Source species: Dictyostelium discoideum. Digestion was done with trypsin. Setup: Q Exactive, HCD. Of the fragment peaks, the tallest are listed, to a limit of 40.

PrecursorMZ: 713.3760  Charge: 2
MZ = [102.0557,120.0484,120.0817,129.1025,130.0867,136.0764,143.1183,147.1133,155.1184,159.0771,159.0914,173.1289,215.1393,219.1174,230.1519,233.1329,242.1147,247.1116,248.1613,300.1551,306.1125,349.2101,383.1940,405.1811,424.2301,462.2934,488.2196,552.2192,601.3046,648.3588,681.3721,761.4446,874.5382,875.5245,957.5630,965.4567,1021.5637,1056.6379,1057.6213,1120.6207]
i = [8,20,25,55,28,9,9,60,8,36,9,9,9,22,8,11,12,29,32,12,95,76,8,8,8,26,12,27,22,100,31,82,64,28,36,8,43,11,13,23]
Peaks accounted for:
ion	m/z
y1 +K	147.11
y2 +T	248.16
y3 +T	349.21
y4 +I	462.29
y6 +GE	648.36
y7 +L	761.44
y9 +M[Oxidation]I	1021.56
y10 +V	1120.62
b2 +TG	159.08
b3 +M[Oxidation]	306.11
b4 +V	405.18
b5 +M[Oxidation]	552.22
y1-H2O	129.10
y1-NH3	130.09
y2-H2O	230.15
y9-CH4SO	957.56
y10-CH4SO	1056.64
b3-CH4SO	242.11
b5-CH4SO	488.22
b6-CH4SO	601.30
parent-CH4SO^2	681.37
int(IT)	215.14
int(M[Oxidation]V-CO)	219.12
int(M[Oxidation]V)	247.11
int(LGE)	300.16
Imm-E	102.06
Likeliest peptide: TGM[Oxidation]VM[Oxidation]ILGEITTK
Probability correct: 0.99
Modifications: oxidation on M3 and oxidation on M5
Formula: C60H108N14O21S2
Monoisotopic mass: 1424.7255 Da
Mass error: +8.4 ppm
Intensity explained: 80%
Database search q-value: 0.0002
Precursor neutral mass: 1424.737 Da